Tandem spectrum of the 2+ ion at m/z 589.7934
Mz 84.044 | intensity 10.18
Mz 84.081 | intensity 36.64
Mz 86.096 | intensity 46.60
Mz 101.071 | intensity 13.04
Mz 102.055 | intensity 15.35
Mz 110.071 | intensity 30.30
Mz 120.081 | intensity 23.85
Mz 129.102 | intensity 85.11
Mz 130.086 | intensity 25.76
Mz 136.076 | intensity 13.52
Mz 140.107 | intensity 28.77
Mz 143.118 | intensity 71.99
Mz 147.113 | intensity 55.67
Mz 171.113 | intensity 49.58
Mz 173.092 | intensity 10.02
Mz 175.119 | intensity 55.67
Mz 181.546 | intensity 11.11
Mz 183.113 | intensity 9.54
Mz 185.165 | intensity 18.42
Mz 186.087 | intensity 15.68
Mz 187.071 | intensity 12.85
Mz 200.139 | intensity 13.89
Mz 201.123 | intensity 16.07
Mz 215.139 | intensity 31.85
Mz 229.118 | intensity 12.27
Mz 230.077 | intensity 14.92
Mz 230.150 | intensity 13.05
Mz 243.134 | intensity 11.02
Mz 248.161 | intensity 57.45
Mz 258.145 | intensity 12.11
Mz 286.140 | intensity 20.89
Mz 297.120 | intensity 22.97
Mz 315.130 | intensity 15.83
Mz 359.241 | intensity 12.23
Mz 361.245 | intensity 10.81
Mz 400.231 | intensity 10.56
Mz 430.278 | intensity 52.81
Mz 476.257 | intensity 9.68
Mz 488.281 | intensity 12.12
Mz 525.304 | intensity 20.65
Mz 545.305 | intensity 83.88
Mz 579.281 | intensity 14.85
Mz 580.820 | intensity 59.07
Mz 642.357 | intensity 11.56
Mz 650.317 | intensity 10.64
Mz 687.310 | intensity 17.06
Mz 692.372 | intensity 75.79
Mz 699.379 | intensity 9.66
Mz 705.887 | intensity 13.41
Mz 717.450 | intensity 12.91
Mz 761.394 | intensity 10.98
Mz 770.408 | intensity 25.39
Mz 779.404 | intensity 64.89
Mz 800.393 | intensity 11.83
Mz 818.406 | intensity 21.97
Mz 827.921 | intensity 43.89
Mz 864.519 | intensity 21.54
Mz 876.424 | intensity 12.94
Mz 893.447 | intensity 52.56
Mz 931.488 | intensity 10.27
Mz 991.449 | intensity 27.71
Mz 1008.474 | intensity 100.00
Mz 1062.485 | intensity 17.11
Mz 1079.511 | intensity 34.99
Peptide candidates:
* VADNSFDAK[Propionyl]R: 0.90
Modified residues: propionylation on K9
Precursor error: -0.4 ppm
Share of listed intensity explained: 45%
Bonds covered: 9 of 9
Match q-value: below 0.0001
Protein match: Nucleolar and coiled-body phosphoprotein 1 (NOLC1, Q14978)
Position in protein: 639-648
Taxon: Homo sapiens
Fragment annotation:
y1	175.119
y2	359.241
y3	430.278
y4	545.305
y5	692.372
y6	779.404
y7	893.447
y8	1008.474
y9	1079.511
b2	171.113
b3	286.140
y6-18	761.394
y7-17	876.424
y8-17	991.449
y9-17	1062.485
a2	143.118
a3	258.145
AD internal	187.071
DN internal	230.077
imm. F	120.081

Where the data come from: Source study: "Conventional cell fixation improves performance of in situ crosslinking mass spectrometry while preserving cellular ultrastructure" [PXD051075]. The study covers Escherichia coli and Homo sapiens. Sample conditions: strain: A549; material: cells; treatment: no fixation; dose: 1 mM labeling reagent; time: 30 min labeling; medium: Ham's F-12K with 10% FBS. Digestion protease: trypsin. Mass spectrometer: Orbitrap Eclipse. Fragmentation method: HCD.